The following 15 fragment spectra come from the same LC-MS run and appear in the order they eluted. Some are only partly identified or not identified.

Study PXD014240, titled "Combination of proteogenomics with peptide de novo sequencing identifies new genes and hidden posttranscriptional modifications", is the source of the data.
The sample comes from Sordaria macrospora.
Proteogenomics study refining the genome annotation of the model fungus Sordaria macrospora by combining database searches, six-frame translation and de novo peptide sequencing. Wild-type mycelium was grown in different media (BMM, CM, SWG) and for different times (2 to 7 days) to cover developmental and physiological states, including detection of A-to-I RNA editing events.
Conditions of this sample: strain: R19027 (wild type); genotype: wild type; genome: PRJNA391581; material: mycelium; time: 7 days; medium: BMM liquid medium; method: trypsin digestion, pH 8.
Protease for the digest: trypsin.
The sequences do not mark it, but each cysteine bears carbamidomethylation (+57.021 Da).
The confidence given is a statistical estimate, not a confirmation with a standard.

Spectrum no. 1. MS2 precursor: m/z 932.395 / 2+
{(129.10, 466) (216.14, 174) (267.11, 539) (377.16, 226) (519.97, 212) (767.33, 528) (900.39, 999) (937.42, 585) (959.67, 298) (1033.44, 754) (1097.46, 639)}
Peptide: HEQKEDCPVCGM(ox)TTR
ID confidence: 60%
Labelled peaks: 267.11 is b2; 377.16 is b3-H2O; 767.33 is b6; 937.42 is y8; 1097.46 is y9

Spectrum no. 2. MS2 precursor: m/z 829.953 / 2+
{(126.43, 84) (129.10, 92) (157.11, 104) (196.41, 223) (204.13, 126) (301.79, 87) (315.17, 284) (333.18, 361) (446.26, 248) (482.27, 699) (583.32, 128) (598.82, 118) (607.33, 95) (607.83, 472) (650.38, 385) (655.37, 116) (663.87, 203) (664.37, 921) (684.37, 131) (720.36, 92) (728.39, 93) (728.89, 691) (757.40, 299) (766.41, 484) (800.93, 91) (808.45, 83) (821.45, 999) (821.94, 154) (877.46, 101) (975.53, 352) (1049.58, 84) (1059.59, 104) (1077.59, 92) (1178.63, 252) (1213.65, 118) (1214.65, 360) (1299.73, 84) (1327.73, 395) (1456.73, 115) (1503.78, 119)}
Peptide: RPLDKHEVTHIEGK
ID confidence: 90%
Labelled peaks: 129.10 is y1-H2O; 204.13 is y2; 315.17 is y3-H2O; 333.18 is y3; 446.26 is y4; 482.27 is b4; 583.32 is y5; 607.33 is b10++; 663.87 is b11++; 684.37 is y6; 720.36 is PLDKHE internal; 728.39 is b12++; 766.41 is y7-NH3; 821.45 is precursor-NH3++; 975.53 is b8; 1213.65 is b10

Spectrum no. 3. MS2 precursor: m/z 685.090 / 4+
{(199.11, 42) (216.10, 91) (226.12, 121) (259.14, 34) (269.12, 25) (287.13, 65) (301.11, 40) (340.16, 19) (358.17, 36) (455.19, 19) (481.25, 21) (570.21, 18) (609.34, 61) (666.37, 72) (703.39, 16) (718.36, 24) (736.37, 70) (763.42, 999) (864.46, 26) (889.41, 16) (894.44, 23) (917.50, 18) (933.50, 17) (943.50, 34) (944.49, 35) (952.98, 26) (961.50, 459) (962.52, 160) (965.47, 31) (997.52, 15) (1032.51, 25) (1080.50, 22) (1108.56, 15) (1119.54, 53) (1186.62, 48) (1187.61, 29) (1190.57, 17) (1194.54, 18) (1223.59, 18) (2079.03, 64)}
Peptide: SAGAANDASAPSRPNPSPQPTPGPSHLR
ID confidence: 90%
Labelled peaks: 199.11 is PT internal; 216.10 is b3; 226.12 is PQ internal; 259.14 is a4; 269.12 is b4-H2O; 287.13 is b4; 301.11 is AND internal; 340.16 is b5-H2O; 358.17 is b5; 455.19 is b6-NH3; 481.25 is y9++; 570.21 is b7-NH3; 609.34 is y5; 666.37 is y6; 763.42 is y7; 864.46 is y8; 943.50 is y9-H2O; 944.49 is y9-NH3; 952.98 is y18-NH3++; 961.50 is y9; 1186.62 is y11; 1190.57 is y23++

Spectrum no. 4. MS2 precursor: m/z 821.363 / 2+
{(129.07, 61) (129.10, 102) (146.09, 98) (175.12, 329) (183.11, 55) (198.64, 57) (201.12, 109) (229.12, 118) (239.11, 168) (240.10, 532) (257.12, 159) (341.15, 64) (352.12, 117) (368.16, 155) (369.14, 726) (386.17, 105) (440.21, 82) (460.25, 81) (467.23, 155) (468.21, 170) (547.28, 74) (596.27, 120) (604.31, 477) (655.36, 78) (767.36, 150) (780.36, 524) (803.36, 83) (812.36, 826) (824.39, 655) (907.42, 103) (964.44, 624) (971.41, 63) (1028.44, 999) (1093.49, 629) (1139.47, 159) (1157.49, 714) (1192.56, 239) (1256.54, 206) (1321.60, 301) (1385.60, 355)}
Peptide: QQEVEGM(ox)GYGSGLDR
ID confidence: 99%
Labelled peaks: 175.12 is y1; 201.12 is EV-CO internal; 229.12 is EV internal; 239.11 is b2-H2O; 240.10 is b2-NH3; 257.12 is b2; 368.16 is b3-H2O; 369.14 is b3-NH3; 386.17 is b3; 460.25 is y4; 467.23 is b4-H2O; 468.21 is b4-NH3; 547.28 is y5; 596.27 is b5-H2O; 604.31 is y6; 767.36 is y7; 812.36 is precursor-H2O++; 824.39 is y8; 907.42 is y9-CH4SO; 964.44 is y10-CH4SO; 971.41 is y9; 1028.44 is y10; 1093.49 is y11-CH4SO; 1139.47 is y11-H2O; 1157.49 is y11; 1192.56 is y12-CH4SO; 1256.54 is y12; 1321.60 is y13-CH4SO; 1385.60 is y13

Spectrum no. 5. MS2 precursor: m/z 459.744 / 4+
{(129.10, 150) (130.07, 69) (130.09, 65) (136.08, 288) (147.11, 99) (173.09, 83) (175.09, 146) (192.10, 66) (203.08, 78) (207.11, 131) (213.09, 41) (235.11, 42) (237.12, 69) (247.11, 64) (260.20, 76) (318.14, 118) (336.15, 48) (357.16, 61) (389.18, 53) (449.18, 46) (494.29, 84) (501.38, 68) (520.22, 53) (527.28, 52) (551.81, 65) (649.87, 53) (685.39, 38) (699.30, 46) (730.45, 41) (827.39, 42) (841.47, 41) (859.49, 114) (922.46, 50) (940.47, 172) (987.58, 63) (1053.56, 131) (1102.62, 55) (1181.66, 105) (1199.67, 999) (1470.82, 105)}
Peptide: MAYTAVPDKENDKLIK
ID confidence: 99%
Labelled peaks: 129.10 is y1-H2O; 130.09 is y1-NH3; 136.08 is imm(Y); 147.11 is y1; 173.09 is TA internal; 175.09 is a2; 203.08 is b2; 207.11 is AY-CO internal; 213.09 is PD internal; 235.11 is AY internal; 260.20 is y2; 318.14 is AYT-H2O internal; 336.15 is AYT internal; 449.18 is b4-H2O; 494.29 is y8++; 501.38 is y4; 520.22 is b5-H2O; 551.81 is y9++; 649.87 is y11++; 685.39 is y12++; 699.30 is PDKEND internal; 730.45 is y6; 841.47 is y7-H2O; 859.49 is y7; 987.58 is y8; 1102.62 is y9; 1181.66 is y10-H2O; 1199.67 is y10; 1470.82 is y13

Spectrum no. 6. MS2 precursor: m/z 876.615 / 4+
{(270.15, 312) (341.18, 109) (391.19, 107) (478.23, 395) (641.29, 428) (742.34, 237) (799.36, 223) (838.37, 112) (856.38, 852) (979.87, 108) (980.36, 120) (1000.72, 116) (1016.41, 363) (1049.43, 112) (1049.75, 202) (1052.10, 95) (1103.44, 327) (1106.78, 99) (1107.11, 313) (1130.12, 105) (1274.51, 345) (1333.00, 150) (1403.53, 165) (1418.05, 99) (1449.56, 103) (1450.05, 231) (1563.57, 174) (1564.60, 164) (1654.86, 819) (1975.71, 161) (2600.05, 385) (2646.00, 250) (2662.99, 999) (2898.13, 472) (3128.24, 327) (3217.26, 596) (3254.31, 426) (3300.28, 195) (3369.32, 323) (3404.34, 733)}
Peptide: VSTAFTPHPCTTIDQHM(ox)CEGNSCGGTYSTDR
ID confidence: 90%
Labelled peaks: 270.15 is b3-H2O; 341.18 is b4-H2O; 391.19 is y3; 478.23 is y4; 641.29 is y5; 742.34 is y6; 799.36 is y7; 838.37 is y8-H2O; 856.38 is y8; 979.87 is y17-NH3++; 1016.41 is y9; 1103.44 is y10; 1274.51 is y12; 1403.53 is y13; 1563.57 is y14; 1564.60 is y27-NH3++; 1975.71 is y17; 2646.00 is y23-NH3; 2662.99 is y23; 3128.24 is y27-NH3; 3300.28 is y29-NH3; 3404.34 is y30

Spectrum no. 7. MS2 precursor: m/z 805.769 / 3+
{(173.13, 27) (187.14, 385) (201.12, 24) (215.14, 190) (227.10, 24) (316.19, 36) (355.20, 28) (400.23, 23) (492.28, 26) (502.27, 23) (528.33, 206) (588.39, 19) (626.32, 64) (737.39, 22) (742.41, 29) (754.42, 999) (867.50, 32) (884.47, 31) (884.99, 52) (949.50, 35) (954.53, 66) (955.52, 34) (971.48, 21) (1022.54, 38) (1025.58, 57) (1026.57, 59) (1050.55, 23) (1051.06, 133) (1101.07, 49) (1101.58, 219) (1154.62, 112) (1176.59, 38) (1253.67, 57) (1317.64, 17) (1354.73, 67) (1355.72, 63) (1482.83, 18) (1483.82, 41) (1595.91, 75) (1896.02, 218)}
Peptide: TLTGFGAGDIKTVEASIPEPQRK
ID confidence: 99%
Labelled peaks: 173.13 is TV-CO internal; 187.14 is a2; 201.12 is TV internal; 215.14 is b2; 227.10 is PE internal; 316.19 is b3; 355.20 is b4-H2O; 502.27 is b5-H2O; 528.33 is y4; 737.39 is y6-NH3; 754.42 is y6; 867.50 is y7; 884.47 is y16++; 954.53 is y8; 1025.58 is y9; 1050.55 is y20++; 1101.07 is y21++; 1154.62 is y10; 1253.67 is y11; 1354.73 is y12; 1482.83 is y13; 1595.91 is y14; 1896.02 is y18

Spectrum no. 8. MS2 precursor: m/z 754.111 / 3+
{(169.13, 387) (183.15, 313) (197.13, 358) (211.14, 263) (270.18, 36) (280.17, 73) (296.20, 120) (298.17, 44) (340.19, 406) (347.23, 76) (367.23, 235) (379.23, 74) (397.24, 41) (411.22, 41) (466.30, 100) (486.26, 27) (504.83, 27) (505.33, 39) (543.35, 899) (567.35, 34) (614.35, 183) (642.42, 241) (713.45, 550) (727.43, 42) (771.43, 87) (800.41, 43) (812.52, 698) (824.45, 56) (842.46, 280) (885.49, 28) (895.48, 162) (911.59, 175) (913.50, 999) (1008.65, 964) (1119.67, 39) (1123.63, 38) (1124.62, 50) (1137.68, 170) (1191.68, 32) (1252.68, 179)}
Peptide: ADIKTELAAPIEPVVAVPVTVK
ID confidence: 99%
Labelled peaks: 169.13 is PV-CO internal; 183.15 is PI-CO internal; 197.13 is PV internal; 211.14 is PI internal; 270.18 is VVA internal; 280.17 is PVT-H2O internal; 296.20 is PVV internal; 298.17 is PVT internal; 340.19 is PIE internal; 347.23 is y3; 367.23 is PVVA internal; 397.24 is VPVT internal; 411.22 is b4-NH3; 466.30 is PVVAV internal; 504.83 is y10++; 543.35 is y5; 642.42 is y6; 713.45 is y7; 771.43 is b7; 812.52 is y8; 824.45 is b8-H2O; 842.46 is b8; 895.48 is b9-H2O; 911.59 is y9; 913.50 is b9; 1008.65 is y10; 1119.67 is y11-H2O; 1123.63 is b11; 1137.68 is y11; 1252.68 is b12

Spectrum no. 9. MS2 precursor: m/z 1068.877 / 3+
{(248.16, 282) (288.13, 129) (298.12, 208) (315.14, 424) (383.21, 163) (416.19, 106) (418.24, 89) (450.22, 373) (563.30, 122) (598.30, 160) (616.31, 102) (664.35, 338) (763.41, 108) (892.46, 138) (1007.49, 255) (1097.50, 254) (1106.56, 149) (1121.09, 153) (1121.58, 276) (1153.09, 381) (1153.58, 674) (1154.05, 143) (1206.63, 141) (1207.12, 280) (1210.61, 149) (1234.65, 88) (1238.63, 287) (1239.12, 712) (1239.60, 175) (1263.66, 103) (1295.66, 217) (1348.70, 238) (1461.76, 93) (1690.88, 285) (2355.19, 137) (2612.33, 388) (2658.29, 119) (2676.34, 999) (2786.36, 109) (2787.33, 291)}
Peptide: LTWQSIGNPAEM(ox)GITQLNKVDEVTISDTK
ID confidence: 99%
Labelled peaks: 248.16 is y2; 288.13 is TW internal; 315.14 is WQ internal; 383.21 is b3-H2O; 416.19 is TWQ internal; 450.22 is y4; 563.30 is y5; 598.30 is b5-H2O; 616.31 is b5; 664.35 is y6; 763.41 is y7; 892.46 is y8; 1007.49 is y9; 1106.56 is y10; 1153.09 is y21++; 1234.65 is y11; 1238.63 is y23++; 1348.70 is y12; 1461.76 is y13; 1690.88 is y15; 2355.19 is y22-CH4SO; 2612.33 is y25-CH4SO; 2658.29 is y25-H2O; 2676.34 is y25; 2786.36 is y26-H2O

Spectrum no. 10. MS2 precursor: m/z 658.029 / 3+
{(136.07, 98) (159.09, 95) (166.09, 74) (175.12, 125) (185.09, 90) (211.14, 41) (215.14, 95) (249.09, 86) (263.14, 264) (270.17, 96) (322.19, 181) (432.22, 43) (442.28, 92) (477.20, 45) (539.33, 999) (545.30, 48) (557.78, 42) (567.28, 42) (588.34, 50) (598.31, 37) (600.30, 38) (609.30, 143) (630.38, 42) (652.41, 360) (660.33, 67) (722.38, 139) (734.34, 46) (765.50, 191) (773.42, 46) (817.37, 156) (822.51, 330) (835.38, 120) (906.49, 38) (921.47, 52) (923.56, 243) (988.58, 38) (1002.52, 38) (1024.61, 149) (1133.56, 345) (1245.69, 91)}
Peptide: M(ox)TDLSGITITTGILPPAVR
ID confidence: 99%
Labelled peaks: 175.12 is y1; 185.09 is b2-CH4SO; 211.14 is LP internal; 215.14 is IT internal; 249.09 is b2; 270.17 is y5++; 442.28 is y4; 477.20 is b4; 539.33 is y5; 652.41 is y6; 734.34 is b7; 765.50 is y7; 817.37 is b8-H2O; 822.51 is y8; 835.38 is b8; 923.56 is y9; 1024.61 is y10

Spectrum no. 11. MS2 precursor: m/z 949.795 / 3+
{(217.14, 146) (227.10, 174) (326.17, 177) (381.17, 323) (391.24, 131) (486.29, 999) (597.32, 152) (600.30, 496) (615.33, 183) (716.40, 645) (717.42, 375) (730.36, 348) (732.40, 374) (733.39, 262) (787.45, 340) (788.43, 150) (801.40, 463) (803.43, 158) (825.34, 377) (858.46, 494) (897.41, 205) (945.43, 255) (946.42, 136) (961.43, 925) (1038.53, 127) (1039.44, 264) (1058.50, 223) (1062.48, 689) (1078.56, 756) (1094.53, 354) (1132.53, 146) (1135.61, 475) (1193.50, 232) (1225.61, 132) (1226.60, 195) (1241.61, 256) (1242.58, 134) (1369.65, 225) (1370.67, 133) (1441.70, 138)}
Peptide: MLDNKDEVLTTM(ox)AGSFGYAAPEVMLK
ID confidence: 85%
Labelled peaks: 217.14 is a2; 326.17 is PEV internal; 391.24 is y3; 716.40 is y6; 787.45 is y7; 858.46 is y8; 945.43 is b8; 1058.50 is b9; 1078.56 is y10; 1225.61 is y11; 1242.58 is b11-H2O; 1369.65 is y13

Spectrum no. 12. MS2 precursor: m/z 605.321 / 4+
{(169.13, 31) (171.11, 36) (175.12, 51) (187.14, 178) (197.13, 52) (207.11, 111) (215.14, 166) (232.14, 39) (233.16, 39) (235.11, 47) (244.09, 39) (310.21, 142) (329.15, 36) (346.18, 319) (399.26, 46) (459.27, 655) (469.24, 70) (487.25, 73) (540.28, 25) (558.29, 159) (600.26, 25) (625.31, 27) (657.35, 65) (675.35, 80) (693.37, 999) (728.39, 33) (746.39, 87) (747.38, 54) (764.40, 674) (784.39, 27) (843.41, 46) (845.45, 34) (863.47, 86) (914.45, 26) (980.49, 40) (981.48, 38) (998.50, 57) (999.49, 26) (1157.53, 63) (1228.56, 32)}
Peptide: LTIANEADAVKEASAAVASFINGR
ID confidence: 90%
Labelled peaks: 171.11 is AV internal; 175.12 is y1; 187.14 is a2; 197.13 is b2-H2O; 207.11 is SF-CO internal; 215.14 is b2; 232.14 is y2; 235.11 is SF internal; 244.09 is NE internal; 310.21 is b3-H2O; 329.15 is y3-NH3; 346.18 is y3; 399.26 is b4; 459.27 is y4; 625.31 is b6-NH3; 675.35 is y6-H2O; 693.37 is y6; 746.39 is y7-H2O; 747.38 is y7-NH3; 764.40 is y7; 863.47 is y8; 980.49 is b20++; 981.48 is b10-NH3

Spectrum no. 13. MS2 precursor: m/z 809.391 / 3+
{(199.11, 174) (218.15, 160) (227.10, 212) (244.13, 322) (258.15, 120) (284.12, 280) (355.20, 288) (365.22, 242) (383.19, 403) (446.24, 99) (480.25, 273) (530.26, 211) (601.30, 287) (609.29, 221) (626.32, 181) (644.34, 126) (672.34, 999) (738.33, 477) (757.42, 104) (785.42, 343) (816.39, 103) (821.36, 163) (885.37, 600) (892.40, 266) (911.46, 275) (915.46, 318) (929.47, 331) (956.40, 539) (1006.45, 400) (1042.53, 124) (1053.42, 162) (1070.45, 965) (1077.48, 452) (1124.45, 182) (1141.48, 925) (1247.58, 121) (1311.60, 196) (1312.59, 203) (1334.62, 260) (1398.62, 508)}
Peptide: SGVPEGVFAAISGLANAM(ox)EEDFAK
ID confidence: 99%
Labelled peaks: 199.11 is PE-CO internal; 218.15 is y2; 227.10 is PE internal; 244.13 is b3; 258.15 is ISG internal; 284.12 is PEG internal; 365.22 is y3; 383.19 is GVPE internal; 480.25 is y4; 530.26 is PEGVF internal; 601.30 is PEGVFA internal; 609.29 is y5; 626.32 is b7; 738.33 is y6; 821.36 is y7-CH4SO; 885.37 is y7; 892.40 is y8-CH4SO; 915.46 is b10; 956.40 is y8; 1006.45 is y9-CH4SO; 1053.42 is y9-NH3; 1070.45 is y9; 1124.45 is y10-NH3; 1141.48 is y10; 1311.60 is y12; 1334.62 is y13-CH4SO; 1398.62 is y13

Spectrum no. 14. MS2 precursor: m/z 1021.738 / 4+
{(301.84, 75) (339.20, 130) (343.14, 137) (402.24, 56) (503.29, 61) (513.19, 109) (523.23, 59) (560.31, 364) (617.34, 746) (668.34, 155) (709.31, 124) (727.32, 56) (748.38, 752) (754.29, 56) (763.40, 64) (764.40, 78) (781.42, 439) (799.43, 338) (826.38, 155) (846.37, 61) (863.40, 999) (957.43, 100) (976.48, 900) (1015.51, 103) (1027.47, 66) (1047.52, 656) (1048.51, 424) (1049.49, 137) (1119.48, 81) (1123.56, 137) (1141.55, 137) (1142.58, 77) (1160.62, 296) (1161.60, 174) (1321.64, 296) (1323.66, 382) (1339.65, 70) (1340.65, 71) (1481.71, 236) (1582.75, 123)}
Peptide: GLSVQGGSIPMNPTWVMSFPDGNETGTYLALDMGGTNLR
ID confidence: 90%
Labelled peaks: 339.20 is b4-H2O; 343.14 is PMN internal; 402.24 is y3; 503.29 is y4; 513.19 is PDGNE internal; 560.31 is y5; 617.34 is y6; 668.34 is b8-H2O; 727.32 is PMNPTW internal; 748.38 is y7; 781.42 is b9-H2O; 799.43 is b9; 846.37 is y8-NH3; 863.40 is y8; 976.48 is y9; 1047.52 is y10; 1123.56 is b12-H2O; 1160.62 is y11; 1323.66 is y12; 1339.65 is b14

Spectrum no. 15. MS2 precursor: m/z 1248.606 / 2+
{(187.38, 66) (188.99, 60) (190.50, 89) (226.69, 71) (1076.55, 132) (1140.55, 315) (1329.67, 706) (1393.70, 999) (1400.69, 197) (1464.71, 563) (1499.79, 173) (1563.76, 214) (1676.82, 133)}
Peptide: NGYGNQWLVAPGVPFGLAFM(ox)GER
ID confidence: 60%
Labelled peaks: 1076.55 is y10-CH4SO; 1140.55 is y10; 1393.70 is y13; 1464.71 is y14